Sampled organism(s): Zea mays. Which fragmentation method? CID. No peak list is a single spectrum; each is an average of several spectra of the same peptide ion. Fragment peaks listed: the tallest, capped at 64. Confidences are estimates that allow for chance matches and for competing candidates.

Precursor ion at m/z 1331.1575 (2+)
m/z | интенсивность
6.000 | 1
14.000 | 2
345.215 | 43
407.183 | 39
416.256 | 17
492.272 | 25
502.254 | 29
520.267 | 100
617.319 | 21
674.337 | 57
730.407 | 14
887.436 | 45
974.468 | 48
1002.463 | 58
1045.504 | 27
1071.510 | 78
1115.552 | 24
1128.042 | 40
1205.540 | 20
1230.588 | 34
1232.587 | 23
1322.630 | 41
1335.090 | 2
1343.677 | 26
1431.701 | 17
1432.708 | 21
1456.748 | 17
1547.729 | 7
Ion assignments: {"y3+": 345.22, "b4+": 407.18, "y4+": 416.26, "a5+": 492.27, "b5-H2O+": 502.25, "b5+": 520.27, "b6+": 617.32, "y6+": 674.34, "b7+": 730.41, "y8+": 887.44, "b9+": 974.47, "y9+": 1002.46, "b10+": 1045.50, "y19++": 1071.51, "y10+": 1115.55, "y20++": 1128.04, "b11+": 1205.54, "y11+": 1230.59, "parent-NH3++": 1322.63, "y12+": 1343.68, "b13+": 1431.70, "b13+ M+1": 1432.71, "y13+": 1456.75}
Peptide call: STAFLPLDEAC[+57.0215]LLDIDNVEEAGIR
Chance of being right: 99%
Other possibilities: none close
Molecular formula: C115H185N29O41S
Intensity explained: 96%
Cleavages seen: 15 of 23
Order not shown by the fragments: S1-F4, D8-E9, N17-V18, G22-R24